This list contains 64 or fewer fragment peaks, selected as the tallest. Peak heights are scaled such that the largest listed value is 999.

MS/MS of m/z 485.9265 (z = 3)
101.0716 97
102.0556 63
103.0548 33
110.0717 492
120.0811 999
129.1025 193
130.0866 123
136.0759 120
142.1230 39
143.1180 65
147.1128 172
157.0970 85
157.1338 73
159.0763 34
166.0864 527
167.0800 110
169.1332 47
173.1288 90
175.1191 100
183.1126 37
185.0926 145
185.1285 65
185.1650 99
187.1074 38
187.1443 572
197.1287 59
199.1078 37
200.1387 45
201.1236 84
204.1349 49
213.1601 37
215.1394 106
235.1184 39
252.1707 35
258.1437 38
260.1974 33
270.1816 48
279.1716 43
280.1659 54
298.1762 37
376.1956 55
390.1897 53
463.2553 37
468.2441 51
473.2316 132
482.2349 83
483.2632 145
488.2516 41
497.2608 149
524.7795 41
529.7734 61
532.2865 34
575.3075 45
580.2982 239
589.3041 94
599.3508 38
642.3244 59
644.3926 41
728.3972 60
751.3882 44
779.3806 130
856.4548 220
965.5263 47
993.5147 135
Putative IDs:
#1 TIDRIEQHPSIF	very strong, 99%
Mods: none | Chemical formula: C65H102N18O20 | Calculated mass: 1454.7518 Da | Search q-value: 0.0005 | Measured neutral mass: 1454.758 Da | Residues whose order the peaks leave open: T1-I2, D3-I5, P9-S10
Fragment annotation: 101.07 [immonium Q]; 102.06 [immonium E]; 110.07 [immonium H]; 120.08 [immonium F]; 157.10 [int. PS-CO]; 166.09 [y1]; 167.08 [int. PS-H2O]; 173.13 [int. SI-CO]; 183.11 [int. SI-H2O]; 185.09 [int. PS]; 187.14 [a2]; 197.13 [b2-H2O]; 201.12 [int. SI]; 215.14 [b2]; 235.12 [int. HP]; 279.17 [y2]; 280.17 [int. PSI-H2O]; 298.18 [int. PSI]; 463.26 [y4]; 488.25 [b8-H2O 2+]; 497.26 [b8 2+]; 580.30 [b10-H2O 2+]; 589.30 [b10 2+]; 599.35 [b5]; 728.40 [b6]; 856.45 [b7]; 993.51 [b8]

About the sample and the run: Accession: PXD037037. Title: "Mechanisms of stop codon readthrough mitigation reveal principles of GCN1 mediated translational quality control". The study covers Caenorhabditis elegans and Homo sapiens. Protease for the digest: trypsin. Acquisition: HCD on Q Exactive HF.